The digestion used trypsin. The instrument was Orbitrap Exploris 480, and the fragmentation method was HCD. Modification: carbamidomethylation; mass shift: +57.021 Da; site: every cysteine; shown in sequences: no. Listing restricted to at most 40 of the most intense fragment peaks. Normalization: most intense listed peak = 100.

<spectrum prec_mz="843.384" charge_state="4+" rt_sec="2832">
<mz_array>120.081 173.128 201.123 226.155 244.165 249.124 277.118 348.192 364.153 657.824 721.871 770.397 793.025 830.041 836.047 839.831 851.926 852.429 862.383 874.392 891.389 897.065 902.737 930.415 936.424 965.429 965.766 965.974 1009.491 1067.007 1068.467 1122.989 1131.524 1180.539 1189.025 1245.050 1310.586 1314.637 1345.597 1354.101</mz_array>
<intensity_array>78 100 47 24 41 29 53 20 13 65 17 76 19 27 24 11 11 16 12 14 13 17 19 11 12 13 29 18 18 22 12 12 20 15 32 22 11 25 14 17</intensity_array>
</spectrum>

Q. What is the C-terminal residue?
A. Residue: lysine (K).

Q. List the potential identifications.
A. SIFESTSNQDEDSNNYPKPSANSSRQNEPK
Conf.: firm
Also possible: none

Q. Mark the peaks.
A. 244.165: y2; 1314.637: y12; 657.824: y12²⁺; 721.871: y13²⁺; 770.397: y14²⁺; 851.926: y15²⁺; 965.974: y17²⁺; 1009.491: y18²⁺; 1067.007: y19²⁺; 1131.524: y20²⁺; 1189.025: y21²⁺; 793.025: y21³⁺; 902.737: y24³⁺; 936.424: y25³⁺; 965.429: y26³⁺; 201.123: b2; 348.192: b3; 226.155: y2-H2O; 1068.467: b19-H2O²⁺; 173.128: a2; 249.124: internal-FE-CO; 277.118: internal-FE; 364.153: internal-FES; 120.081: immonium F; 852.429: y15²⁺ 13C; 965.766: y26³⁺ 13C

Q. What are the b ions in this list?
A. b2 and b3.

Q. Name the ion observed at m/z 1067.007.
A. The peak at m/z 1067.007 is assigned to y19²⁺, which represents the last 19 residues (DSNNYPKPSANSSRQNEPK), charge 2+.

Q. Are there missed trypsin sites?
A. 1 altogether: after R25.